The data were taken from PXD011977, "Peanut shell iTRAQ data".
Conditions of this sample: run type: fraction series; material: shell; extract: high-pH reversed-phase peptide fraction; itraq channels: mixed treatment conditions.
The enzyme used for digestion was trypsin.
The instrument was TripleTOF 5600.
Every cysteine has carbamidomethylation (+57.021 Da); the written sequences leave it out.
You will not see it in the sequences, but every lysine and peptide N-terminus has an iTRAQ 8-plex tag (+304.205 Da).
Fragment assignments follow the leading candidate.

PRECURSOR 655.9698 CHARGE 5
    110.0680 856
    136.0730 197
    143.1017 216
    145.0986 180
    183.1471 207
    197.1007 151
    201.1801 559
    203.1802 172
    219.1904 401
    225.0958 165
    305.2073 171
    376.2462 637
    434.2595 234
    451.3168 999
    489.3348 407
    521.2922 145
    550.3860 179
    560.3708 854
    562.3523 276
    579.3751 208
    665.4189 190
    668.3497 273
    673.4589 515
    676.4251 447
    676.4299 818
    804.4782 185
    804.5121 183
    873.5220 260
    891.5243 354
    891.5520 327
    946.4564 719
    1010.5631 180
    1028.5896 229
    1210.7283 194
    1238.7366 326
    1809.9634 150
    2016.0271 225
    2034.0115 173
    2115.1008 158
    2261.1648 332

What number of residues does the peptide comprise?
25 residues.

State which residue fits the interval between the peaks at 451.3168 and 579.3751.
Difference 128.0583, in line with glutamine (Q) (residue mass 128.0586).

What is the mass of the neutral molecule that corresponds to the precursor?
M = (m/z − 1.00728) × 5 = 3274.813 Da.

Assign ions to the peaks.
{"y1": 451.3168, "y2": 579.3751, "y3": 676.4299, "y9^2": 665.4189, "b1": 376.2462, "b2": 489.3348, "b3": 560.3708, "b4": 673.4589, "b6": 891.5243, "b7": 1028.5896, "b9": 1238.7366, "b15": 1809.9634, "b17": 2034.0115, "b19": 2261.1648, "y2-NH3": 562.3523, "b6-H2O": 873.5220, "b7-H2O": 1010.5631, "b17-H2O": 2016.0271, "b18-H2O": 2115.1008, "a9": 1210.7283}

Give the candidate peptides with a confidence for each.
AIAIMSHPIPNTGDSHSVQIILPQK (very strong)

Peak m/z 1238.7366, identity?
The annotation at m/z 1238.7366 is b9, which stands for the first 9 residues (AIAIMSHPI), charge 1+.

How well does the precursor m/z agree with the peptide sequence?
The mass error is -5.9 ppm, as the calculated m/z is 655.9737.